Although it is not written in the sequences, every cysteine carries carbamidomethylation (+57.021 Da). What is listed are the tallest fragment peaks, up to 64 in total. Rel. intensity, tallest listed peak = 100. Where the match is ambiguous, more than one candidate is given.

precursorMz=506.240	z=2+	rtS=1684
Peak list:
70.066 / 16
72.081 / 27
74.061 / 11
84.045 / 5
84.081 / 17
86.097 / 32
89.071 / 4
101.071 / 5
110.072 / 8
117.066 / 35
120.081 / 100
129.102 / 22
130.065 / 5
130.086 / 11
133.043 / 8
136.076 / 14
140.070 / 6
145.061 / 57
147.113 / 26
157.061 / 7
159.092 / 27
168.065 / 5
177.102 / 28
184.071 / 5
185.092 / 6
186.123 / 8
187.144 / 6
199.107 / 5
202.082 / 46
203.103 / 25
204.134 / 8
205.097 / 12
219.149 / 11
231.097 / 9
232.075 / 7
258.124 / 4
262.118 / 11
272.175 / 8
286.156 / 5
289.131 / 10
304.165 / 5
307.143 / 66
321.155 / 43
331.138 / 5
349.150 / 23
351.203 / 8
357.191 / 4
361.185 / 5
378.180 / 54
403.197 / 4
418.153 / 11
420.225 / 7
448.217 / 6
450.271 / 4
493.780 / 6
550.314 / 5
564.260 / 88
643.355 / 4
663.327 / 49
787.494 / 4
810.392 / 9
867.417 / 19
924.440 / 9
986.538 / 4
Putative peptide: SGGFVWACK
Estimated confidence: secure
Alternatives: none found
Mods: only the fixed ones; Bond coverage: 8 of 8; Source protein: Isocitrate dehydrogenase [NADP], mitochondrial (IDH2, P48735); Protein positions: 301-309; Protein's organism: Homo sapiens; Observed mass: 1010.465 Da
Ion assignments:
120.081  imm F
564.260  y4
307.143  y2
145.061  b2
378.180  y3
663.327  y5
202.082  b3
321.155  a4
117.066  a2
177.102  internal-GF-CO
159.092  imm W
72.081  imm V
147.113  y1
349.150  b4
129.102  y1-H2O
867.417  y7
84.081  imm K-NH3
205.097  internal-GF
130.086  y1-NH3
262.118  internal-GGF
418.153  internal-WAC
289.131  y2-H2O
924.440  y8
810.392  y6
133.043  imm C(cam)
232.075  internal-AC
420.225  a5
448.217  b5
286.156  internal-VW
331.138  b4-H2O
304.165  internal-GFV
361.185  internal-GGFV
184.071  b3-H2O
258.124  internal-WA
357.191  internal-VWA

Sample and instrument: The sample was prepared from Homo sapiens. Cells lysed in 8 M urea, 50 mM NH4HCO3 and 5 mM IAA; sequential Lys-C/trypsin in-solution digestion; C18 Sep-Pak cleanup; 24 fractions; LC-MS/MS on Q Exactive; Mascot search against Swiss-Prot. The sample: run type: fraction series; strain: Hep3B; material: cells; health: hepatocellular carcinoma; method: Q Exactive, data-dependent LC-MS/MS; fraction: fraction 10. Precursor fragmentation: HCD.